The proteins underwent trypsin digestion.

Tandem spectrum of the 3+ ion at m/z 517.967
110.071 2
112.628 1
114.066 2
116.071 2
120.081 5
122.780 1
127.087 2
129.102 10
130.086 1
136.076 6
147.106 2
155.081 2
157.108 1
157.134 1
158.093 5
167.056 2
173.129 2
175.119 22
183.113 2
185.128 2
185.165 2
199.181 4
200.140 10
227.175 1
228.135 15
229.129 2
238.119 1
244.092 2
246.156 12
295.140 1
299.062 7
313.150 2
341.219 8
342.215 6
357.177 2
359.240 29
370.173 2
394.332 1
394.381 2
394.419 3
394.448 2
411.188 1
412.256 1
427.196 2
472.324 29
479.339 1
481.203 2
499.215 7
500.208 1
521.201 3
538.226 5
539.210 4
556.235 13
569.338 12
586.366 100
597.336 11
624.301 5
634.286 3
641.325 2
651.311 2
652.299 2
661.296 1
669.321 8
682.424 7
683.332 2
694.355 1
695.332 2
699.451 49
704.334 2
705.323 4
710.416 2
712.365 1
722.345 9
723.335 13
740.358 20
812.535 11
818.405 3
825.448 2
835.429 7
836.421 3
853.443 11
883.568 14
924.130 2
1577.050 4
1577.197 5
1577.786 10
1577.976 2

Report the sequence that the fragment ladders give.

A precursor at m/z 517.967 with charge 3+ means a neutral mass of 1550.879 Da.

Starting from water plus a proton (19.018), the y series reads from the C-terminus:
y1 175.119: +156.101 = R
y2 246.156: +71.037 = A
y3 359.240: +113.084 = L/I
y4 472.324: +113.084 = L/I
y5 586.366: +114.042 = N
y6 699.451: +113.085 = L/I
y7 812.535: +113.084 = L/I
y8 883.568: +71.033 = A
Last y ion to MH+: 668.32 = residues left unassigned

The b series goes from the N-terminus, and its starting value is a proton (1.007):
b2 155.081: +154.074 = a gap, perhaps G + P
b4 313.150: +158.069 = a gap, perhaps A + S, or G + T
b5 427.196: +114.046 = N
b6 556.235: +129.039 = E
b7 669.321: +113.086 = L/I
b8 740.358: +71.037 = A
b9 853.443: +113.085 = L/I

The steps fix {154.074}{158.069}NELALLNLLAR, where a mass stands for residues that they leave open. Any L could be I.

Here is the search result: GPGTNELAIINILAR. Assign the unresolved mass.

GP accounts for the 154.074 gap (calc. 154.074).
GT accounts for the 158.069 gap (calc. 158.069).
Calculated mass 1550.878 Da; observed 1550.879 Da.

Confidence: 99%
Peak identities: 586.366 (y5) | 699.451 (y6) | 472.324 (y4) | 359.240 (y3) | 175.119 (y1) | 740.358 (b8) | 228.135 (int(IN)) | 883.568 (y8) | 723.335 (b8-NH3) | 556.235 (b6) | 569.338 (y5-NH3) | 246.156 (y2) | 853.443 (b9) | 812.535 (y7) | 200.140 (int(IN-CO)) | 722.345 (b8-H2O) | 341.219 (int(IIN)) | 669.321 (b7) | 499.215 (int(PGTNE)) | 835.429 (b9-H2O) | 682.424 (y6-NH3) | 342.215 (y3-NH3) | 158.093 (y1-NH3) | 538.226 (b6-H2O) | 539.210 (b6-NH3) | 199.181 (int(II-CO)) | 836.421 (b9-NH3) | 313.150 (b4) | 370.173 (int(PGTN)) | 357.177 (int(NEL)) | 185.128 (int(LA)) | 155.081 (b2) | 127.087 (a2) | 641.325 (a7) | 229.129 (y2-NH3) | 427.196 (b5) | 244.092 (int(NE)) | 651.311 (b7-H2O) | 825.448 (a9) | 652.299 (b7-NH3) | 712.365 (a8) | 295.140 (b4-H2O) | 157.134 (int(LA-CO)) | 412.256 (int(AIIN)) | 227.175 (int(II)) | 157.108 (y1-H2O)